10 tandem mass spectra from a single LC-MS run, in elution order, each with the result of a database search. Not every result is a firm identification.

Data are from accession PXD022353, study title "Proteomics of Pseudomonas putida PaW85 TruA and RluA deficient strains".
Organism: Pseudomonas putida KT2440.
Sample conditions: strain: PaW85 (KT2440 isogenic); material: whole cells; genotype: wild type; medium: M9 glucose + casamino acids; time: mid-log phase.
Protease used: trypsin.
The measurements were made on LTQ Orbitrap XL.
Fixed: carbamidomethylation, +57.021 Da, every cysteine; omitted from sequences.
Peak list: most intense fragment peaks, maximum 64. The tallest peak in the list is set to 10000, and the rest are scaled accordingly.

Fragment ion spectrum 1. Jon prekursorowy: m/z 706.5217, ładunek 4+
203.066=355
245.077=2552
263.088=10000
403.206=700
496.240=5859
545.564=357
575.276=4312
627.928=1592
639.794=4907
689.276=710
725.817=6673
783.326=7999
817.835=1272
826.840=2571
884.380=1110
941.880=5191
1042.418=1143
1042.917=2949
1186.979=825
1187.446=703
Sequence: RERPEHADSAEGDDSN(+0.98)DSDSSDNADE with an M+2 precursor
Confidence: 0.60
Next best: RERPEHADSAEGDDSNDSDSSDNADE with an M+3 precursor, 0.15; RERPEHADSAEGDDSNDSDSSDN(+0.98)ADE with an M+2 precursor, 0.15
The 1 Da shift has two readings: isotope or deamidation.
Measured neutral mass: 2822.058 Da (M+2 peak)
Fragment ions (top candidate):
203.066=355 <DS internal>
245.077=2552 <y2-H2O>
263.088=10000 <y2>
403.206=700 <b6++>
496.240=5859 <b8++>
545.564=357 <unknown>
575.276=4312 <b10++>
627.928=1592 <unknown>
639.794=4907 <b11++>
689.276=710 <unknown>
725.817=6673 <b13++>
783.326=7999 <b14++>
817.835=1272 <b15-H2O++>
826.840=2571 <b15++>
884.380=1110 <unknown>
941.880=5191 <b17++>
1042.418=1143 <unknown>
1042.917=2949 <b19++>
1186.979=825 <unknown>
1187.446=703 <b22++>

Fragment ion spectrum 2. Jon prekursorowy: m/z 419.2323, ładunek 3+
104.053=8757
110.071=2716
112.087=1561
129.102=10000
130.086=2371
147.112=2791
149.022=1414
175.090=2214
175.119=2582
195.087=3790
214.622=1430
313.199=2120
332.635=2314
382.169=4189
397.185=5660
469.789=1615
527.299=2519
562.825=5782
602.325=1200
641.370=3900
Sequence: MADKGIIHKN(+0.98)K
Confidence: 0.80
Measured neutral mass: 1254.675 Da
Fragment ions:
104.053=8757 <immonium M>
110.071=2716 <immonium H>
112.087=1561 <unknown>
129.102=10000 <y1-H2O>
130.086=2371 <y1-NH3>
147.112=2791 <y1>
149.022=1414 <unknown>
175.090=2214 <a2>
175.119=2582 <unknown>
195.087=3790 <unknown>
214.622=1430 <unknown>
313.199=2120 <unknown>
332.635=2314 <unknown>
382.169=4189 <unknown>
397.185=5660 <unknown>
469.789=1615 <y8++>
527.299=2519 <y4>
562.825=5782 <y10++>
602.325=1200 <unknown>
641.370=3900 <unknown>

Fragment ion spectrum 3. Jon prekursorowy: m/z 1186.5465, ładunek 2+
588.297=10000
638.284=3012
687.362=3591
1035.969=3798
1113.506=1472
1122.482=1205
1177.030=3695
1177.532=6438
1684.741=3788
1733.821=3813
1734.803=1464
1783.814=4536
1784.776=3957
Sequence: KGDHAEPTTHFGYQDVPESQK with an M+1 precursor
Confidence: 0.55
Measured neutral mass: 2371.078 Da (M+1 peak)
Fragment ions:
588.297=10000 <y5>
638.284=3012 <b6>
687.362=3591 <y6>
1035.969=3798 <y18++>
1113.506=1472 <y20-NH3++>
1122.482=1205 <unknown>
1177.030=3695 <precursor-H2O++>
1177.532=6438 <precursor-NH3++>
1684.741=3788 <b15>
1733.821=3813 <y15>
1734.803=1464 <unknown>
1783.814=4536 <b16>
1784.776=3957 <unknown>

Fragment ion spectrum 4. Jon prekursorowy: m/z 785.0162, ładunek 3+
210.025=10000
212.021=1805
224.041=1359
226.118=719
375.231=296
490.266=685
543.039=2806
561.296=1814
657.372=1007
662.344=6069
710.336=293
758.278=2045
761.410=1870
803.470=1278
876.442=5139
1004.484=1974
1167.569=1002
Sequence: GEPGNM(+15.99)QDDPQYQDVTADVTR with an M+1 precursor
Confidence: 0.80
Measured neutral mass: 2352.027 Da (M+1 peak)
Fragment ions:
210.025=10000 <unknown>
212.021=1805 <unknown>
224.041=1359 <unknown>
226.118=719 <PQ internal>
375.231=296 <y3>
490.266=685 <y4>
543.039=2806 <unknown>
561.296=1814 <y5>
657.372=1007 <unknown>
662.344=6069 <y6>
710.336=293 <unknown>
758.278=2045 <unknown>
761.410=1870 <y7>
803.470=1278 <unknown>
876.442=5139 <y8>
1004.484=1974 <y9>
1167.569=1002 <y10>

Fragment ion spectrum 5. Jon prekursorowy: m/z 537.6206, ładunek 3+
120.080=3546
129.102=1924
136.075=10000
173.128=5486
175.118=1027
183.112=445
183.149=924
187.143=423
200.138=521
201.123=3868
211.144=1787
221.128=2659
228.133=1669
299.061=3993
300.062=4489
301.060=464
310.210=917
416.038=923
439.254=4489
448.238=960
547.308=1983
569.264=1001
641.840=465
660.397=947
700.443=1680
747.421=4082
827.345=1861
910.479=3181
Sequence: GATASAQIYSLVETAK with an M+1 precursor
Confidence: 0.60
Next best: GATASAQLYSLVETAK with an M+1 precursor, 0.25
The sequence fits with Ile and with Leu.
Measured neutral mass: 1609.840 Da (M+1 peak)
Fragment ions (top candidate):
120.080=3546 <unknown>
129.102=1924 <y1-H2O>
136.075=10000 <immonium Y>
173.128=5486 <unknown>
175.118=1027 <unknown>
183.112=445 <unknown>
183.149=924 <unknown>
187.143=423 <unknown>
200.138=521 <y2-H2O>
201.123=3868 <y2-NH3>
211.144=1787 <unknown>
221.128=2659 <unknown>
228.133=1669 <unknown>
299.061=3993 <unknown>
300.062=4489 <unknown>
301.060=464 <unknown>
310.210=917 <unknown>
416.038=923 <unknown>
439.254=4489 <unknown>
448.238=960 <y4>
547.308=1983 <y5>
569.264=1001 <b7-H2O>
641.840=465 <unknown>
660.397=947 <y6>
700.443=1680 <unknown>
747.421=4082 <y7>
827.345=1861 <unknown>
910.479=3181 <y8>

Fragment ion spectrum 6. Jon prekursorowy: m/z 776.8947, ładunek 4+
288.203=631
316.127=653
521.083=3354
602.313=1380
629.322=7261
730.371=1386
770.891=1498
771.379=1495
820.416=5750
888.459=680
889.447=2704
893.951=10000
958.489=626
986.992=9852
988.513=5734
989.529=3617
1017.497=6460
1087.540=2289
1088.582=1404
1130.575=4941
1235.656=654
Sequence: SGTLKDPFGNIWFVSTHKEDLTPDEIR with an M+2 precursor
Confidence: 0.90
Mods: none
Monoisotopic mass: 3101.5458 Da
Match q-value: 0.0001
Measured neutral mass: 3103.550 Da (M+2 peak)
Order not shown by the fragments: S1-D6, P7-N10, S15-E19, D20-L21, P23-E25, I26-R27
Fragment ions:
288.203=631 <y2>
316.127=653 <unknown>
521.083=3354 <unknown>
602.313=1380 <b6>
629.322=7261 <y5>
730.371=1386 <y6>
770.891=1498 <y13++>
771.379=1495 <unknown>
820.416=5750 <y14++>
888.459=680 <unknown>
889.447=2704 <unknown>
893.951=10000 <y15++>
958.489=626 <y8>
986.992=9852 <y16++>
988.513=5734 <unknown>
989.529=3617 <unknown>
1017.497=6460 <b10>
1087.540=2289 <unknown>
1088.582=1404 <unknown>
1130.575=4941 <b11>
1235.656=654 <unknown>

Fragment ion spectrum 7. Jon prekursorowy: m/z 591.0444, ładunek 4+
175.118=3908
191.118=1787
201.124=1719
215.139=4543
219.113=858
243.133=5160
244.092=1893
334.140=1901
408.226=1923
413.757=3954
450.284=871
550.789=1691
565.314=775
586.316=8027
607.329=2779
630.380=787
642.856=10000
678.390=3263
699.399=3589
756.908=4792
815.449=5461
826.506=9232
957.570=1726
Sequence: FADEQEQDLLNELHLDFKR with an M+1 precursor
Confidence: 0.99
Mods: none
Monoisotopic mass: 2359.1444 Da
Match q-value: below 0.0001
Measured neutral mass: 2360.148 Da (M+1 peak)
Order not shown by the fragments: F1-A2, E4-Q7, N11-L13, F17-K18
Fragment ions:
175.118=3908 <y1>
191.118=1787 <a2>
201.124=1719 <unknown>
215.139=4543 <EL-CO internal>
219.113=858 <b2>
243.133=5160 <EL internal>
244.092=1893 <QD internal>
334.140=1901 <b3>
408.226=1923 <y6++>
413.757=3954 <unknown>
450.284=871 <y3>
550.789=1691 <unknown>
565.314=775 <y4>
586.316=8027 <y9++>
607.329=2779 <unknown>
630.380=787 <unknown>
642.856=10000 <y10++>
678.390=3263 <y5>
699.399=3589 <y11++>
756.908=4792 <y12++>
815.449=5461 <y6>
826.506=9232 <unknown>
957.570=1726 <unknown>

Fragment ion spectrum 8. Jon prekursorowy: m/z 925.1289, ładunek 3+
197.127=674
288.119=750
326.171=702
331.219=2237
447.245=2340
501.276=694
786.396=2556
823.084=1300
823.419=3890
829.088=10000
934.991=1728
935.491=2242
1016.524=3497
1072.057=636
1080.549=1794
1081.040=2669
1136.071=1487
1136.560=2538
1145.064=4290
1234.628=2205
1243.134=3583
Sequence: TGEPVEQYAELIAYVTDRPGHDRR with an M+1 precursor
Confidence: 0.90
Mods: none
Monoisotopic mass: 2771.3627 Da
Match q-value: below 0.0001
Measured neutral mass: 2772.365 Da (M+1 peak)
Order not shown by the fragments: T1-E3, P4-V5, A9-D17, R18-D22
Fragment ions:
197.127=674 <PV internal>
288.119=750 <b3>
326.171=702 <EPV internal>
331.219=2237 <y2>
447.245=2340 <y7++>
501.276=694 <unknown>
786.396=2556 <unknown>
823.084=1300 <unknown>
823.419=3890 <unknown>
829.088=10000 <y21+++>
934.991=1728 <y16++>
935.491=2242 <y16++ 13C>
1016.524=3497 <y17++>
1072.057=636 <unknown>
1080.549=1794 <y18++>
1081.040=2669 <unknown>
1136.071=1487 <y19-H2O++>
1136.560=2538 <y19-NH3++>
1145.064=4290 <y19++>
1234.628=2205 <y21-NH3++>
1243.134=3583 <y21++>

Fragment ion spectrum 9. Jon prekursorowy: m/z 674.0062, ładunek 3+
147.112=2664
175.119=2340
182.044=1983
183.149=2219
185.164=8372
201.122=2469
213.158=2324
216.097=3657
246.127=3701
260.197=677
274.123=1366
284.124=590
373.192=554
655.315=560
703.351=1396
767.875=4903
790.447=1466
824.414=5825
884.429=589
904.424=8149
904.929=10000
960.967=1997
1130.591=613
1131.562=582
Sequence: VLCLQ(+0.98)EDSADRVIEMLK
Confidence: 0.90
Mods: deamidation on Q5
Monoisotopic mass: 2019.0017 Da
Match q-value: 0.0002
Measured neutral mass: 2018.997 Da
Order not shown by the fragments: E6-M15
Fragment ions:
147.112=2664 <y1>
175.119=2340 <unknown>
182.044=1983 <unknown>
183.149=2219 <unknown>
185.164=8372 <a2>
201.122=2469 <unknown>
213.158=2324 <b2>
216.097=3657 <unknown>
246.127=3701 <LC-CO internal>
260.197=677 <y2>
274.123=1366 <LC internal>
284.124=590 <unknown>
373.192=554 <b3>
655.315=560 <unknown>
703.351=1396 <y12++>
767.875=4903 <y13++>
790.447=1466 <unknown>
824.414=5825 <y14++>
884.429=589 <unknown>
904.424=8149 <y15++>
904.929=10000 <y15++ 13C>
960.967=1997 <y16++>
1130.591=613 <unknown>
1131.562=582 <unknown>

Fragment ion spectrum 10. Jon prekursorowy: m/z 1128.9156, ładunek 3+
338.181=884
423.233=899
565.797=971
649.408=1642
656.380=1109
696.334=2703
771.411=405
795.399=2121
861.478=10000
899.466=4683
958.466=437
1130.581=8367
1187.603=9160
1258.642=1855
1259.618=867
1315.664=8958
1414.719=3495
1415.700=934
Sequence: LLQAMVDGAPVQQGGEVYLVGAGPGDPDLLTFR with an M+1 precursor
Confidence: 0.90
Mods: none
Monoisotopic mass: 3382.7231 Da
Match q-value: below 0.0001
Measured neutral mass: 3383.725 Da (M+1 peak)
Order not shown by the fragments: L1-V6, G8-A9, P10-L19, P24-D26, P27-D28, T31-R33
Fragment ions:
338.181=884 <unknown>
423.233=899 <y3>
565.797=971 <y10++>
649.408=1642 <y5>
656.380=1109 <b6>
696.334=2703 <unknown>
771.411=405 <b7>
795.399=2121 <unknown>
861.478=10000 <y7>
899.466=4683 <b9>
958.466=437 <unknown>
1130.581=8367 <y10>
1187.603=9160 <y11>
1258.642=1855 <y12>
1259.618=867 <unknown>
1315.664=8958 <y13>
1414.719=3495 <y14>
1415.700=934 <unknown>